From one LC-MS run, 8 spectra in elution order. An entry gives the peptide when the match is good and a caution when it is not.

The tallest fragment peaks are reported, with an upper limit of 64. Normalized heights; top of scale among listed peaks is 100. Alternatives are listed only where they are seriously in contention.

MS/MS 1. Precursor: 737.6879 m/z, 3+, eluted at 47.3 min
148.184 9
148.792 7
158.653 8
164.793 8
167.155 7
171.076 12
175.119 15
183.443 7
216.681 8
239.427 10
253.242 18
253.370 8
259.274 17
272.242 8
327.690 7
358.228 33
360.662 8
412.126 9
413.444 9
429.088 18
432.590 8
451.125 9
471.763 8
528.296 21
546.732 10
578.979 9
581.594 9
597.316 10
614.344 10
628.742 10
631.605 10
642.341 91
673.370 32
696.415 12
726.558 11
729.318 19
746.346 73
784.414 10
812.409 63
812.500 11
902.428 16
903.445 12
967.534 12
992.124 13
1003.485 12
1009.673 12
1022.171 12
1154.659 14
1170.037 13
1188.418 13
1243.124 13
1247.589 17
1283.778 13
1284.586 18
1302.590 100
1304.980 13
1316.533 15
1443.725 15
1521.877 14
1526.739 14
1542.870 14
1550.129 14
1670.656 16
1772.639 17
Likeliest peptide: [TMT6plex]-GAP[Oxidation]GNP[Oxidation]GPP[Oxidation]GETGVP[Oxidation]GNTGER
Assignment confidence: 40%
Explained peaks:
148.184 9 none
148.792 7 none
158.653 8 none
164.793 8 none
167.155 7 none
171.076 12 internal P[Oxidation]G
175.119 15 y1
183.443 7 none
216.681 8 none
239.427 10 none
253.242 18 none
253.370 8 none
259.274 17 none
272.242 8 none
327.690 7 none
358.228 33 b2
360.662 8 none
412.126 9 none
413.444 9 none
429.088 18 none
432.590 8 none
451.125 9 none
471.763 8 none
528.296 21 b4
546.732 10 none
578.979 9 none
581.594 9 none
597.316 10 none
614.344 10 a5
628.742 10 none
631.605 10 none
642.341 91 b5
673.370 32 none
696.415 12 none
726.558 11 none
729.318 19 y7-NH3
746.346 73 y7
784.414 10 a7
812.409 63 b7
812.500 11 none
902.428 16 y9
903.445 12 none
967.534 12 none
992.124 13 none
1003.485 12 y10
1009.673 12 none
1022.171 12 none
1154.659 14 none
1170.037 13 none
1188.418 13 none
1243.124 13 none
1247.589 17 none
1283.778 13 none
1284.586 18 y13-H2O
1302.590 100 y13
1304.980 13 none
1316.533 15 none
1443.725 15 none
1521.877 14 none
1526.739 14 none
1542.870 14 none
1550.129 14 none
1670.656 16 none
1772.639 17 none

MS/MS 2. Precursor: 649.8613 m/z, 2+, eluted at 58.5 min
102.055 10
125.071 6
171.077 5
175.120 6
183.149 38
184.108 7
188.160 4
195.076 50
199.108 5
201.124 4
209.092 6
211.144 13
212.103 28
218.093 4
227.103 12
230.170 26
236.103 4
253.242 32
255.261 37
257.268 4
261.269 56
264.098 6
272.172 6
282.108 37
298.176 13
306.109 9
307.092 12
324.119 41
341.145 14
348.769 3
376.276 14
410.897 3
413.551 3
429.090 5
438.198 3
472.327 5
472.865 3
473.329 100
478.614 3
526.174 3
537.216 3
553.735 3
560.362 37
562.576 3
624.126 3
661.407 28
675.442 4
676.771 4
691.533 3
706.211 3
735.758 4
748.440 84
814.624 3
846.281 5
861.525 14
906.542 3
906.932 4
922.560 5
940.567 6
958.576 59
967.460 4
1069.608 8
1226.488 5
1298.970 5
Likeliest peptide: NPEPISTSPK[TMT6plex]
Assignment confidence: 99%
Modifications: a TMT 6/10/11-plex tag on K10
Mass error: -0.0 ppm
Protein: Cilia- and flagella-associated protein 126 (MGAL_10B037626, A0A8B6HJY0)
Taxon: Mytilus galloprovincialis
Explained peaks:
102.055 10 immonium E
125.071 6 none
171.077 5 none
175.120 6 none
183.149 38 internal PI-CO
184.108 7 a2
188.160 4 none
195.076 50 b2-NH3
199.108 5 internal PE-CO
201.124 4 internal IS
209.092 6 internal PE-H2O
211.144 13 internal PI
212.103 28 b2
218.093 4 none
227.103 12 internal PE
230.170 26 tag ion
236.103 4 none
253.242 32 none
255.261 37 none
257.268 4 none
261.269 56 none
264.098 6 none
272.172 6 none
282.108 37 none
298.176 13 internal PIS
306.109 9 none
307.092 12 none
324.119 41 b3-NH3
341.145 14 b3
348.769 3 none
376.276 14 y1
410.897 3 none
413.551 3 none
429.090 5 none
438.198 3 b4
472.327 5 none
472.865 3 none
473.329 100 y2
478.614 3 none
526.174 3 none
537.216 3 none
553.735 3 none
560.362 37 y3
562.576 3 none
624.126 3 none
661.407 28 y4
675.442 4 none
676.771 4 none
691.533 3 none
706.211 3 none
735.758 4 none
748.440 84 y5
814.624 3 none
846.281 5 none
861.525 14 y6
906.542 3 none
906.932 4 none
922.560 5 none
940.567 6 y7-H2O
958.576 59 y7
967.460 4 none
1069.608 8 y8-H2O
1226.488 5 none
1298.970 5 none

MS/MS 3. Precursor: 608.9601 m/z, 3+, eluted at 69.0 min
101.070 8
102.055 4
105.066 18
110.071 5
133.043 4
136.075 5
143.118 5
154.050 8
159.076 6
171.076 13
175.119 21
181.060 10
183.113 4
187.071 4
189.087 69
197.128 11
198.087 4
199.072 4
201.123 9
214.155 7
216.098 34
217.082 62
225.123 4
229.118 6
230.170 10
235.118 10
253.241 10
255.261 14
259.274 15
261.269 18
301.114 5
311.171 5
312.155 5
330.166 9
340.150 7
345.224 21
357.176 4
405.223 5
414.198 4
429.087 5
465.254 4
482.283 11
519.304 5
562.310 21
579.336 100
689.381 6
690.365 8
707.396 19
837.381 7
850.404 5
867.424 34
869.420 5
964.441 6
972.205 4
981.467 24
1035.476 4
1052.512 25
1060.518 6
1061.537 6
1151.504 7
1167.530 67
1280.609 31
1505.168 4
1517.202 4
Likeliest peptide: SEISQLDANC[Carbamidomethyl]QPHGIR
Assignment confidence: 99%
Modifications: carbamidomethylation on C10
Mass error: +0.0 ppm
Explained peaks:
101.070 8 immonium Q
102.055 4 immonium E
105.066 18 none
110.071 5 immonium H
133.043 4 immonium C(cam)
136.075 5 none
143.118 5 none
154.050 8 none
159.076 6 internal DA-CO
171.076 13 none
175.119 21 y1
181.060 10 none
183.113 4 internal IS-H2O
187.071 4 internal DA
189.087 69 a2
197.128 11 none
198.087 4 internal SQ-H2O
199.072 4 b2-H2O
201.123 9 internal IS
214.155 7 none
216.098 34 internal SQ
217.082 62 b2
225.123 4 none
229.118 6 internal LD
230.170 10 none
235.118 10 internal PH
253.241 10 none
255.261 14 none
259.274 15 none
261.269 18 none
301.114 5 internal DAN
311.171 5 none
312.155 5 b3-H2O
330.166 9 b3
340.150 7 none
345.224 21 y3
357.176 4 internal QLD
405.223 5 internal PHGI
414.198 4 internal LDAN
429.087 5 none
465.254 4 y4-NH3
482.283 11 y4
519.304 5 none
562.310 21 y5-NH3
579.336 100 y5
689.381 6 none
690.365 8 y6-NH3
707.396 19 y6
837.381 7 none
850.404 5 y7-NH3
867.424 34 y7
869.420 5 y15 2+
964.441 6 y8-NH3
972.205 4 none
981.467 24 y8
1035.476 4 y9-NH3
1052.512 25 y9
1060.518 6 none
1061.537 6 none
1151.504 7 none
1167.530 67 y10
1280.609 31 y11
1505.168 4 none
1517.202 4 none

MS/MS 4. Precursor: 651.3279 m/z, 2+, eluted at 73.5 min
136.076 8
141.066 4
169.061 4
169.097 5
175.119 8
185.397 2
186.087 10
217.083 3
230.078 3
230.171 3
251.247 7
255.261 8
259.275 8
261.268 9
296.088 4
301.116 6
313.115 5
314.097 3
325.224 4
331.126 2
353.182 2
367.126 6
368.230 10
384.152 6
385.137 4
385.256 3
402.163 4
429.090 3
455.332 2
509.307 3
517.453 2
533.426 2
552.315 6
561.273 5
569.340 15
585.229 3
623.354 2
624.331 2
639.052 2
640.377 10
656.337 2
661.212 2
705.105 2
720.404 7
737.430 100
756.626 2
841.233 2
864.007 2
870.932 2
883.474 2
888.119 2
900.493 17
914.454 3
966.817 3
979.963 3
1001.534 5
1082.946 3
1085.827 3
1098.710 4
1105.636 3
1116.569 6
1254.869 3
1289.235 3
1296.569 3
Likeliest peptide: ANDTYPAPSPLR
Assignment confidence: 99%
Modifications: none
Mass error: +0.1 ppm
Protein: Tektin (MGAL_10B026084, A0A8B6GHQ1)
Taxon: Mytilus galloprovincialis
Explained peaks:
136.076 8 immonium Y
141.066 4 none
169.061 4 b2-NH3
169.097 5 internal PA
175.119 8 y1
185.397 2 none
186.087 10 b2
217.083 3 internal DT
230.078 3 internal ND
230.171 3 none
251.247 7 none
255.261 8 none
259.275 8 none
261.268 9 none
296.088 4 none
301.116 6 b3
313.115 5 internal NDT-H2O
314.097 3 none
325.224 4 none
331.126 2 internal NDT
353.182 2 internal PAPS
367.126 6 none
368.230 10 y3-NH3
384.152 6 b4-H2O
385.137 4 b4-NH3
385.256 3 y3
402.163 4 b4
429.090 3 none
455.332 2 none
509.307 3 none
517.453 2 none
533.426 2 none
552.315 6 y5-NH3
561.273 5 none
569.340 15 y5
585.229 3 none
623.354 2 y6-NH3
624.331 2 none
639.052 2 none
640.377 10 y6
656.337 2 none
661.212 2 none
705.105 2 none
720.404 7 y7-NH3
737.430 100 y7
756.626 2 none
841.233 2 none
864.007 2 none
870.932 2 none
883.474 2 y8-NH3
888.119 2 none
900.493 17 y8
914.454 3 none
966.817 3 none
979.963 3 none
1001.534 5 y9
1082.946 3 none
1085.827 3 none
1098.710 4 none
1105.636 3 none
1116.569 6 y10
1254.869 3 none
1289.235 3 none
1296.569 3 none

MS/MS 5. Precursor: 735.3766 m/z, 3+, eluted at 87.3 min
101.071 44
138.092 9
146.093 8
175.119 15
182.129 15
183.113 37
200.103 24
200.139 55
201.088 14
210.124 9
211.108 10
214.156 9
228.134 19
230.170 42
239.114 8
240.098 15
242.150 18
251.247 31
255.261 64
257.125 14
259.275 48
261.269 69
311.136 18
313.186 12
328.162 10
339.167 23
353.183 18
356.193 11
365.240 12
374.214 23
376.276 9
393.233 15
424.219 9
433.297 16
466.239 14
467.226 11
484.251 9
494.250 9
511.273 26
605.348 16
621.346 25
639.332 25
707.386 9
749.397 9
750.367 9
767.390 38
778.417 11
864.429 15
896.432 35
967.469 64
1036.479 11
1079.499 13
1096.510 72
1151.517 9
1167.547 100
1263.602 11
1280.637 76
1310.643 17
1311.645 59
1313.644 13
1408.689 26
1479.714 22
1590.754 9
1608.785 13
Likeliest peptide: QVQQLQAQLAEAEQQHAQR
Assignment confidence: 99%
Modifications: none
Mass error: -0.6 ppm
Protein: Rootletin (MGAL_10B045041, A0A8B6DSH5)
Taxon: Mytilus galloprovincialis
Explained peaks:
101.071 44 a1
138.092 9 none
146.093 8 none
175.119 15 y1
182.129 15 none
183.113 37 none
200.103 24 internal QA
200.139 55 a2
201.088 14 internal AE
210.124 9 b2-H2O
211.108 10 b2-NH3
214.156 9 internal QL-CO
228.134 19 b2
230.170 42 none
239.114 8 none
240.098 15 none
242.150 18 internal QL
251.247 31 none
255.261 64 none
257.125 14 internal QQ
259.275 48 none
261.269 69 none
311.136 18 none
313.186 12 internal LQA
328.162 10 internal QAQ
339.167 23 b3-NH3
353.183 18 none
356.193 11 b3
365.240 12 none
374.214 23 y3
376.276 9 none
393.233 15 none
424.219 9 none
433.297 16 none
466.239 14 b4-H2O
467.226 11 b4-NH3
484.251 9 b4
494.250 9 y4-NH3
511.273 26 y4
605.348 16 none
621.346 25 none
639.332 25 y5
707.386 9 b6-H2O
749.397 9 none
750.367 9 y6-NH3
767.390 38 y6
778.417 11 b7-H2O
864.429 15 none
896.432 35 y7
967.469 64 y8
1036.479 11 none
1079.499 13 none
1096.510 72 y9
1151.517 9 none
1167.547 100 y10
1263.602 11 y11-NH3
1280.637 76 y11
1310.643 17 none
1311.645 59 none
1313.644 13 none
1408.689 26 y12
1479.714 22 y13
1590.754 9 y14-NH3
1608.785 13 none

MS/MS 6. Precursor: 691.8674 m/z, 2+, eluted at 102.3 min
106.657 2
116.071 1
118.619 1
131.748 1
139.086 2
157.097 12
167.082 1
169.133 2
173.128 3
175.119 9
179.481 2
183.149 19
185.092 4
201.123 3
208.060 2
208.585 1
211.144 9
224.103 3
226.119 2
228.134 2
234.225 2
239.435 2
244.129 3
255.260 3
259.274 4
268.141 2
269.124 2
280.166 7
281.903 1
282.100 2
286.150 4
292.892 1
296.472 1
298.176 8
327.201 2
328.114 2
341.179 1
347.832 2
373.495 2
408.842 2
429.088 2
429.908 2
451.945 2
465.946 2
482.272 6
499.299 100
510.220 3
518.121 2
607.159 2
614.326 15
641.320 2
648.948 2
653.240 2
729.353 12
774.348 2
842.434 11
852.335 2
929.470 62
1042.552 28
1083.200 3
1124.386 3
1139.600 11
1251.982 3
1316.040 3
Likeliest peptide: VGSPLSIDDPVQR
Assignment confidence: 99%
Modifications: none
Mass error: +0.1 ppm
Protein: Mitochondria-eating protein (MGAL_10B062351, A0A8B6E895)
Taxon: Mytilus galloprovincialis
Explained peaks:
106.657 2 none
116.071 1 none
118.619 1 none
131.748 1 none
139.086 2 b2-H2O
157.097 12 b2
167.082 1 internal SP-H2O
169.133 2 none
173.128 3 internal LS-CO
175.119 9 y1
179.481 2 none
183.149 19 internal PL-CO
185.092 4 internal SP
201.123 3 internal LS
208.060 2 none
208.585 1 none
211.144 9 internal PL
224.103 3 none
226.119 2 b3-H2O
228.134 2 internal VQ
234.225 2 none
239.435 2 none
244.129 3 b3
255.260 3 none
259.274 4 none
268.141 2 none
269.124 2 none
280.166 7 internal SPL-H2O
281.903 1 none
282.100 2 none
286.150 4 y2-NH3
292.892 1 none
296.472 1 none
298.176 8 internal SPL
327.201 2 none
328.114 2 internal DDP
341.179 1 b4
347.832 2 none
373.495 2 none
408.842 2 none
429.088 2 none
429.908 2 none
451.945 2 none
465.946 2 none
482.272 6 y4-NH3
499.299 100 y4
510.220 3 none
518.121 2 none
607.159 2 none
614.326 15 y5
641.320 2 none
648.948 2 none
653.240 2 none
729.353 12 y6
774.348 2 none
842.434 11 y7
852.335 2 none
929.470 62 y8
1042.552 28 y9
1083.200 3 none
1124.386 3 none
1139.600 11 y10
1251.982 3 none
1316.040 3 none

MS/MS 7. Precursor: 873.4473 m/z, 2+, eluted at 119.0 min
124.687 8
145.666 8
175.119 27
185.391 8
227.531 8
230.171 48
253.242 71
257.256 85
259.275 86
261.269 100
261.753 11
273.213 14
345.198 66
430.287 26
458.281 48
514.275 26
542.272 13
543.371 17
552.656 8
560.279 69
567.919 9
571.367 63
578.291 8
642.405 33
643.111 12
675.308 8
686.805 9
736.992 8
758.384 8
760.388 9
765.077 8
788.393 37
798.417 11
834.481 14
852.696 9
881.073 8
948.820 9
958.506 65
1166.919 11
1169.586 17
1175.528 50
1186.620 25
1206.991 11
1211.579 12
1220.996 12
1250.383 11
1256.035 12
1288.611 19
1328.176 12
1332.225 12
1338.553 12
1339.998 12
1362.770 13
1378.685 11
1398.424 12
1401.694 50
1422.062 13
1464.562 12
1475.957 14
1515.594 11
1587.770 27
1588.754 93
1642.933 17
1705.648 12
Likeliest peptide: [TMT6plex]-DLLANSDIDN[Deamidated]GNVR
Assignment confidence: 75%
Explained peaks:
124.687 8 none
145.666 8 none
175.119 27 y1
185.391 8 none
227.531 8 none
230.171 48 tag ion
253.242 71 none
257.256 85 none
259.275 86 none
261.269 100 none
261.753 11 none
273.213 14 none
345.198 66 b1
430.287 26 a2
458.281 48 b2
514.275 26 none
542.272 13 none
543.371 17 a3
552.656 8 none
560.279 69 y5
567.919 9 none
571.367 63 b3
578.291 8 none
642.405 33 b4
643.111 12 none
675.308 8 y6
686.805 9 none
736.992 8 none
758.384 8 none
760.388 9 none
765.077 8 none
788.393 37 y7
798.417 11 none
834.481 14 none
852.696 9 none
881.073 8 none
948.820 9 none
958.506 65 b7
1166.919 11 none
1169.586 17 b9-NH3
1175.528 50 y11
1186.620 25 b9
1206.991 11 none
1211.579 12 none
1220.996 12 none
1250.383 11 none
1256.035 12 none
1288.611 19 y12
1328.176 12 none
1332.225 12 none
1338.553 12 none
1339.998 12 none
1362.770 13 none
1378.685 11 none
1398.424 12 none
1401.694 50 y13
1422.062 13 none
1464.562 12 none
1475.957 14 none
1515.594 11 none
1587.770 27 none
1588.754 93 none
1642.933 17 none
1705.648 12 none

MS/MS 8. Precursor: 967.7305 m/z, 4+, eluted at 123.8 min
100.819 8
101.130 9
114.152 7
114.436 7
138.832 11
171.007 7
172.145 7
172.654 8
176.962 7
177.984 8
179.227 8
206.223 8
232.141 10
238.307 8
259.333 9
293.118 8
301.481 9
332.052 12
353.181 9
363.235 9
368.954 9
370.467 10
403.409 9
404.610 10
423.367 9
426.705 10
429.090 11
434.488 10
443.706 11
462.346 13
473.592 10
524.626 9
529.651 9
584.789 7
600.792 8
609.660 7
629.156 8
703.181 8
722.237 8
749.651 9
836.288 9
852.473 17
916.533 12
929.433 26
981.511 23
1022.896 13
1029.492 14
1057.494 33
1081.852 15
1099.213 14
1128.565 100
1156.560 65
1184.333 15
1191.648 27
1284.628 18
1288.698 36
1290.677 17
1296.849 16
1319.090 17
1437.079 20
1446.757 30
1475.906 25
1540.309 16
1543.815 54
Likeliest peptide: ISREQGEEQVPSTEELQEPGTPTGPPLEHIQEIGR
Assignment confidence: 90%
Modifications: none
Mass error: +0.2 ppm
Protein: Apoptosis regulator BAX (Bax, R4JJI2)
Taxon: Mytilus galloprovincialis
Explained peaks:
100.819 8 none
101.130 9 none
114.152 7 none
114.436 7 none
138.832 11 none
171.007 7 none
172.145 7 none
172.654 8 none
176.962 7 none
177.984 8 none
179.227 8 none
206.223 8 none
232.141 10 y2
238.307 8 none
259.333 9 none
293.118 8 none
301.481 9 none
332.052 12 none
353.181 9 internal PGTP
363.235 9 none
368.954 9 none
370.467 10 none
403.409 9 none
404.610 10 none
423.367 9 none
426.705 10 none
429.090 11 none
434.488 10 none
443.706 11 none
462.346 13 none
473.592 10 none
524.626 9 none
529.651 9 none
584.789 7 none
600.792 8 none
609.660 7 none
629.156 8 none
703.181 8 none
722.237 8 none
749.651 9 none
836.288 9 none
852.473 17 y7
916.533 12 none
929.433 26 b8
981.511 23 y8
1022.896 13 none
1029.492 14 a9
1057.494 33 b9
1081.852 15 none
1099.213 14 none
1128.565 100 a10
1156.560 65 b10
1184.333 15 none
1191.648 27 y10
1284.628 18 none
1288.698 36 y11
1290.677 17 none
1296.849 16 none
1319.090 17 none
1437.079 20 none
1446.757 30 y13
1475.906 25 none
1540.309 16 none
1543.815 54 y14

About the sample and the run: The sample was prepared from Mytilus galloprovincialis. Conditions of this sample: run type: fraction series; material: gills; mixed conditions: control, solvent control (acetone) and TDCPP 10 µg/L at 7 and 28 days; extract: high pH reversed-phase peptide fraction; fraction: fraction 1. The digest was prepared with trypsin. Acquired on LTQ Orbitrap Elite.